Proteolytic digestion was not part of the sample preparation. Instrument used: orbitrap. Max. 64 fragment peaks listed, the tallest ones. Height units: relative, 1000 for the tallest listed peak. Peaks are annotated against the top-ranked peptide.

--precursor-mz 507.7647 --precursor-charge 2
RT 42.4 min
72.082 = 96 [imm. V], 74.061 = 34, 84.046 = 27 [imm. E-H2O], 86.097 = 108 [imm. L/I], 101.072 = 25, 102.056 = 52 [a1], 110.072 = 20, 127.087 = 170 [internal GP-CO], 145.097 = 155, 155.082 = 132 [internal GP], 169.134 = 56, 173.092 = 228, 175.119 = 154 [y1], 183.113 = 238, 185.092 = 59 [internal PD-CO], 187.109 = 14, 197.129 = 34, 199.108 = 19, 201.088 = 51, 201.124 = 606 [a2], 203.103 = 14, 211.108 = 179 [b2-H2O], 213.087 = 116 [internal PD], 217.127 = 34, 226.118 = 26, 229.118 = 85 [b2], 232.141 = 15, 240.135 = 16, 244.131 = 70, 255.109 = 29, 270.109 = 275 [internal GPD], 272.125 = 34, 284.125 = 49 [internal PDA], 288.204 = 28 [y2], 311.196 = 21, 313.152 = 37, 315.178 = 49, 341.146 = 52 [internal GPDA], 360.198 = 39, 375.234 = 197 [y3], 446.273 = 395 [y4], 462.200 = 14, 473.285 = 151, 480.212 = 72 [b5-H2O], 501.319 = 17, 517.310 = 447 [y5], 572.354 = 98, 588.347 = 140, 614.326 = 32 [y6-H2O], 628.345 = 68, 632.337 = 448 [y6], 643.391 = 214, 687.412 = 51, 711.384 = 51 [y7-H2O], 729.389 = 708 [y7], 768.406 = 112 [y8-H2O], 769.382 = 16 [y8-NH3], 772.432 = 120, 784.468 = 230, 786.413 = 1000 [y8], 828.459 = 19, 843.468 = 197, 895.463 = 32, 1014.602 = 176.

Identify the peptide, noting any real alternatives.
EVGPDAASLR (99%)
Probably co-isolated: TAAEAVLQGR (2+), giving b2 173.092, y2 232.141, b3 244.131, y3 360.198, y4 473.285, y5 572.354, y6 643.391, y7 772.432, y8 843.468